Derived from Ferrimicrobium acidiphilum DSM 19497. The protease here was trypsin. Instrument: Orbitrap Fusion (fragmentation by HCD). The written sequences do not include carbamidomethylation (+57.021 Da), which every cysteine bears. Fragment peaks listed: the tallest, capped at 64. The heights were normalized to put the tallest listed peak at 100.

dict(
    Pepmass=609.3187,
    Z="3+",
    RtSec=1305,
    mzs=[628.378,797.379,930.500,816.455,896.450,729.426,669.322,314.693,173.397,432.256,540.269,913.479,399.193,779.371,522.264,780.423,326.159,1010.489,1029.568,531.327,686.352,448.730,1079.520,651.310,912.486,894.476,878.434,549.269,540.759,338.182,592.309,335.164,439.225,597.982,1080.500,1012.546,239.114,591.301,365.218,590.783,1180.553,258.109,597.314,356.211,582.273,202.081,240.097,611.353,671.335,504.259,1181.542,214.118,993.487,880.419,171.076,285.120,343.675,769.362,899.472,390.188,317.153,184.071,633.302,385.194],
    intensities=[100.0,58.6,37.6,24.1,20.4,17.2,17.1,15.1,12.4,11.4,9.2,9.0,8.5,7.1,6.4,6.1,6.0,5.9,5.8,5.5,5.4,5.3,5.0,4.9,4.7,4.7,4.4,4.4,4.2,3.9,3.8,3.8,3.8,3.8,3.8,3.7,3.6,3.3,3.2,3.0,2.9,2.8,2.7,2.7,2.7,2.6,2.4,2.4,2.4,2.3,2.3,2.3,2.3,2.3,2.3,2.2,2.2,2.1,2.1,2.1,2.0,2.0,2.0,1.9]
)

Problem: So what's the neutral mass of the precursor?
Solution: Taking the proton mass 1.00728 off the m/z and then multiplying by 3 gives 1824.934 Da.

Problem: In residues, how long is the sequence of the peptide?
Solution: 17 residues long.

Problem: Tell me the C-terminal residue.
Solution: Arginine, i.e. R.

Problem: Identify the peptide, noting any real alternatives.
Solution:
#1 HTVTTEQVNSTPVGTVR 99%

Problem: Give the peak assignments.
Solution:
ion	m/z
y6	628.378
b7	797.379
y9	930.500
y8	816.455
b8	896.450
y7	729.426
b6	669.322
y6^2	314.693
y4	432.256
y9-NH3	913.479
b7^2	399.193
b7-H2O	779.371
b5-H2O	522.264
b6-H2O^2	326.159
b9	1010.489
y10	1029.568
y5	531.327
b8^2	448.730
b10-H2O	1079.520
b6-H2O	651.310
y9-H2O	912.486
b8-H2O	878.434
b10^2	549.269
b3	338.182
b6^2	335.164
b4	439.225
b10-NH3	1080.500
y10-NH3	1012.546
b2	239.114
y7^2	365.218
b11-H2O^2	590.783
b11-H2O	1180.553
int(EQ)	258.109
y7-H2O^2	356.211
int(NS)	202.081
int(EQ-H2O)	240.097
y6-NH3	611.353
b11-NH3	1181.542
int(VN)	214.118
b7-H2O^2	390.188
int(NS-H2O)	184.071

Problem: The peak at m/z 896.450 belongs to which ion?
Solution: m/z 896.450 is b8: the first 8 residues (HTVTTEQV), charge 1+.